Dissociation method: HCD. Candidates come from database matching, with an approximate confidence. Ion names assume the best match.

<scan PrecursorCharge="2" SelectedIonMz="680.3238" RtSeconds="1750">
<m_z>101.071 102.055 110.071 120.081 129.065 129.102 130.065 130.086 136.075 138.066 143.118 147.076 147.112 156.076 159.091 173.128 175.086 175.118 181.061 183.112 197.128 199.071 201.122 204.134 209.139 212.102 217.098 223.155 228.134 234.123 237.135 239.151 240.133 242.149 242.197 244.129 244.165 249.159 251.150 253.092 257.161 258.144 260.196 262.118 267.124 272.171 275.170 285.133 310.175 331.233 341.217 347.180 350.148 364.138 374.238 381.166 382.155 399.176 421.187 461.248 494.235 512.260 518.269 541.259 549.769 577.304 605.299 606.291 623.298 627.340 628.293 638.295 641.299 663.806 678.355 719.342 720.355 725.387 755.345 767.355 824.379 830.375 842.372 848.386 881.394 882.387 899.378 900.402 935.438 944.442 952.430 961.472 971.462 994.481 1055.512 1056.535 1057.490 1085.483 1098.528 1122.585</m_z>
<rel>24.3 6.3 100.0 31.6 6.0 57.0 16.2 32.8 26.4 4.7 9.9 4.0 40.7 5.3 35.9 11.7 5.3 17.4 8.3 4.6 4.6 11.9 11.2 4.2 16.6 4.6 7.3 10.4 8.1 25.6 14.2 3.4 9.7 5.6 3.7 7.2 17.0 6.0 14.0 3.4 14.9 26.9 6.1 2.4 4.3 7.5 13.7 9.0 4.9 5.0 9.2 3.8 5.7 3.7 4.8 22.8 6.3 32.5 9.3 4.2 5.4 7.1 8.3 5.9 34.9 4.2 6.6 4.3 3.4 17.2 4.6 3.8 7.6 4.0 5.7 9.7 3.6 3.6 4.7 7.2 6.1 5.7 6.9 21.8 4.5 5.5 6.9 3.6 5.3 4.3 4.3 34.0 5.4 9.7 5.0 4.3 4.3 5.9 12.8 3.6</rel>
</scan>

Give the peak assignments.
y1 at 147.11 | y2 at 275.17 | y3 at 461.25 | y4 at 518.27 | y5 at 605.30 | y6 at 719.34 | y7 at 848.39 | y8 at 961.47 | y9 at 1098.53 | y9++ at 549.77 | y10++ at 623.30 | b2 at 262.12 | b3 at 399.18 | b4 at 512.26 | b5 at 641.30 | b6 at 755.35 | b7 at 842.37 | b9 at 1085.48 | y1-H2O at 129.10 | y1-NH3 at 130.09 | y2-H2O at 257.16 | y2-NH3 at 258.14 | y7-H2O at 830.38 | y8-NH3 at 944.44 | y9-NH3++ at 541.26 | b3-H2O at 381.17 | b8-H2O at 881.39 | a2 at 234.12 | int. HL-CO at 223.16 | int. HL at 251.15 | int. FH at 285.13 | int. HLEN at 494.24 | Imm-Q at 101.07 | Imm-E at 102.06 | Imm-H at 110.07 | Imm-F at 120.08 | Imm-W at 159.09

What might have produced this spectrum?
NFHLENSGWQK - 99%

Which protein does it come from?
Plastin-3 (PLS3, P13797), residues 278 to 288.